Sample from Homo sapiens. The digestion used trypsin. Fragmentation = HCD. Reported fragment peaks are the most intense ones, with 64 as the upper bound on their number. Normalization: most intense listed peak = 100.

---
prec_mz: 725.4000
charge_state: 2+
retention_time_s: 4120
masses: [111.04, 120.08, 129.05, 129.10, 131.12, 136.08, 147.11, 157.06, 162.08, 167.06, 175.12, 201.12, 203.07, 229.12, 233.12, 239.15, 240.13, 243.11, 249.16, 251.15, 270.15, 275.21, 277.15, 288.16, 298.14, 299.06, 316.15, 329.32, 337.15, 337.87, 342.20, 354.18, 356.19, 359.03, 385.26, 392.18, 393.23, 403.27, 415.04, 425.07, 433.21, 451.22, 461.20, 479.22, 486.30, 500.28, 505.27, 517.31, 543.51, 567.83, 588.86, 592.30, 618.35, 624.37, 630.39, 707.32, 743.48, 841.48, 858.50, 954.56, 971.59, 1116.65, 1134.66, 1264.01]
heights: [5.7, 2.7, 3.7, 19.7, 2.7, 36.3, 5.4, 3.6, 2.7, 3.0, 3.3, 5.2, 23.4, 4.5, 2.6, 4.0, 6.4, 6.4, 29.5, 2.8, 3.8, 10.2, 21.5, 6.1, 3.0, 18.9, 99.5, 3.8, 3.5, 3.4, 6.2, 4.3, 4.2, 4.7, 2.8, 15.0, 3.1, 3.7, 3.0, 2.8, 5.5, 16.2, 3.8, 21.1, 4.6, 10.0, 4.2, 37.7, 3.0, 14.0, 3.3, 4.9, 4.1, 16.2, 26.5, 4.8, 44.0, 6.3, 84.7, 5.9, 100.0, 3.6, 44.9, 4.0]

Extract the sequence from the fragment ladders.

The precursor appears at m/z 725.4000 with charge 2+; its neutral mass is 1448.785 Da.

Starting from water plus a proton (19.018), the y series reads from the C-terminus:
y1 147.11: +128.09 = K
y2 275.21: +128.10 = K
y3 403.27: +128.06 = Q
y4 517.31: +114.04 = N
y5 630.39: +113.08 = L/I
y6 743.48: +113.09 = L/I
y7 858.50: +115.02 = D
y8 971.59: +113.09 = L/I
y9 1134.66: +163.07 = Y
What remains between the final y ion and the whole peptide (MH+)? 315.13 = a gap that could be E + W

From the N-terminus, the b series, with one proton (1.007) as its origin:
b2 203.07: +202.06 = a gap that could be A + M, or D + S
b3 316.15: +113.08 = L/I
b4 479.22: +163.07 = Y
b5 592.30: +113.08 = L/I
b6 707.32: +115.02 = D

These steps get as far as [202.06]LYLDLLNQKK, leaving the gaps open. L = Leu or Ile.

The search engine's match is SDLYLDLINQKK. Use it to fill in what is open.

202.06 = SD (calculated 202.059)
Its calculated mass is 1448.787 Da, and the precursor gives 1448.785.

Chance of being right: 0.99
Peaks accounted for: 129.10 -> y1-H2O; 136.08 -> Y immonium; 147.11 -> y1; 201.12 -> DL-CO internal; 203.07 -> b2; 229.12 -> DL internal; 243.11 -> NQ internal; 249.16 -> LY-CO internal; 275.21 -> y2; 277.15 -> LY internal; 288.16 -> a3; 298.14 -> b3-H2O; 316.15 -> b3; 342.20 -> LDL internal; 356.19 -> INQ internal; 385.26 -> y3-H2O; 392.18 -> DLY internal; 403.27 -> y3; 451.22 -> a4; 461.20 -> b4-H2O; 479.22 -> b4; 486.30 -> y8++; 500.28 -> y4-NH3; 505.27 -> DLYL internal; 517.31 -> y4; 567.83 -> y9++; 592.30 -> b5; 624.37 -> y10++; 630.39 -> y5; 707.32 -> b6; 743.48 -> y6; 841.48 -> y7-NH3; 858.50 -> y7; 954.56 -> y8-NH3; 971.59 -> y8; 1116.65 -> y9-H2O; 1134.66 -> y9